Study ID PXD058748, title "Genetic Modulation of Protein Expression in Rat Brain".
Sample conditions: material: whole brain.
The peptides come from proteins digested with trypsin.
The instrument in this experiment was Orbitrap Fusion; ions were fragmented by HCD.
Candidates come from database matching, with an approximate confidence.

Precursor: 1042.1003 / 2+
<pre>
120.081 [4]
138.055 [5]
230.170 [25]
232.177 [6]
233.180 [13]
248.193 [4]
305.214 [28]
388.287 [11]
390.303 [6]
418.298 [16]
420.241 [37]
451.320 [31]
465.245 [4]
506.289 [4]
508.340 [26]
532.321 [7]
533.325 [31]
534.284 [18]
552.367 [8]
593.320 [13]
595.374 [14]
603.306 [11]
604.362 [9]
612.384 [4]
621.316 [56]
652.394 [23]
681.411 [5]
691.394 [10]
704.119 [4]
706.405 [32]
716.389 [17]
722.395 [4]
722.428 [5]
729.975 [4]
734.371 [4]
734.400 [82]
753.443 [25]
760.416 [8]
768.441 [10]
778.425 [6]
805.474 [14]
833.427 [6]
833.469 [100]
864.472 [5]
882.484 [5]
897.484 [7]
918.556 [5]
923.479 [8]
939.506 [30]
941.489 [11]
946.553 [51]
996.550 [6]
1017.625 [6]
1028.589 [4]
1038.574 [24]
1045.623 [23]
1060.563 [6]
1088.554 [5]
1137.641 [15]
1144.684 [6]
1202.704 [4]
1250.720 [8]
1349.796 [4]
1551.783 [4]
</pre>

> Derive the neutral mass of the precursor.
2082.186 Da, found by subtracting 1.00728 from the m/z and multiplying the difference by 2.

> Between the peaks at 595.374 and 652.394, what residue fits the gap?
A gap of 57.020 fits glycine (G), residue mass 57.021.

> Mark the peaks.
[(451.32, "y1"), (508.34, "y2"), (595.37, "y3"), (652.39, "y4"), (753.44, "y5"), (882.48, "y6"), (939.51, "y7"), (1038.57, "y8"), (1137.64, "y9"), (1250.72, "y10"), (1349.80, "y11"), (420.24, "b1"), (534.28, "b2"), (621.32, "b3"), (734.40, "b4"), (833.47, "b5"), (946.55, "b6"), (1045.62, "b7"), (1144.68, "b8"), (864.47, "y6-H2O"), (603.31, "b3-H2O"), (716.39, "b4-H2O"), (1028.59, "b7-NH3"), (506.29, "a2"), (593.32, "a3"), (706.41, "a4"), (805.47, "a5"), (918.56, "a6"), (1017.63, "a7"), (305.21, "tag ion")]

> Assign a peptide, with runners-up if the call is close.
1. (+304.21)-DNSIVIVVGETGSGK(+304.21) (confidence 99%)

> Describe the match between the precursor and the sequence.
Error in ppm: +2.0 (calculated m/z 1042.0982).

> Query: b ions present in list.
b1, b2, b3, b4, b5, b6, b7 and b8.